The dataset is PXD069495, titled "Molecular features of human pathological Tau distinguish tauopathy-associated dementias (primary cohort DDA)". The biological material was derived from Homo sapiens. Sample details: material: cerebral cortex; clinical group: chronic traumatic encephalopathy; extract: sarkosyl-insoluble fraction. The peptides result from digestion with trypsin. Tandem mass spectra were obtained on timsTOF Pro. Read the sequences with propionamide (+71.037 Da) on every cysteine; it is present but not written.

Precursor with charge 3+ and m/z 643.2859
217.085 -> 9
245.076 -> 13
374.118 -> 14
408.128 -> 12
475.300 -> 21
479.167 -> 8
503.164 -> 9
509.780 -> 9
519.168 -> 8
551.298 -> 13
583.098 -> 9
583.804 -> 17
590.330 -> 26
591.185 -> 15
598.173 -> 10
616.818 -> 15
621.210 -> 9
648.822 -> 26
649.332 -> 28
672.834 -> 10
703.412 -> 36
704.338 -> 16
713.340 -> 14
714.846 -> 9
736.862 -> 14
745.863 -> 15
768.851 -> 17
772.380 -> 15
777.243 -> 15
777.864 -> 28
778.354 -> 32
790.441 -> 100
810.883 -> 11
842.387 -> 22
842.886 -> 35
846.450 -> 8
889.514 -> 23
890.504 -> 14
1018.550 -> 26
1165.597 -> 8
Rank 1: DEEEEMM[Oxidation]EVSLDATKR
Chance of being right: 85%
Other contenders: DEEEEM[Oxidation]MEVSLDATKR (10%)
The fragments leave the site open.
Molecular formula: C76H126N20O34S2 | Error: +8.9 ppm | Cleavages seen: 11 of 15 | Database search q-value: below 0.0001 | Order not shown by the fragments: D1-E2, A13-R16
Annotation, assuming the first: 217.085 is a2, 245.076 is b2, 374.118 is b3, 408.128 is internal EMM[Oxidation], 475.300 is y4, 503.164 is b4, 509.780 is y9 2+, 590.330 is y5, 616.818 is y11-CH4SO 2+, 648.822 is y11 2+, 703.412 is y6, 704.338 is y12-H2O 2+, 713.340 is y12 2+, 745.863 is y13-CH4SO 2+, 768.851 is y13-H2O 2+, 777.864 is y13 2+, 790.441 is y7, 842.387 is y14 2+, 842.886 is y14 2+ M+1, 889.514 is y8, 1018.550 is y9, 1165.597 is y10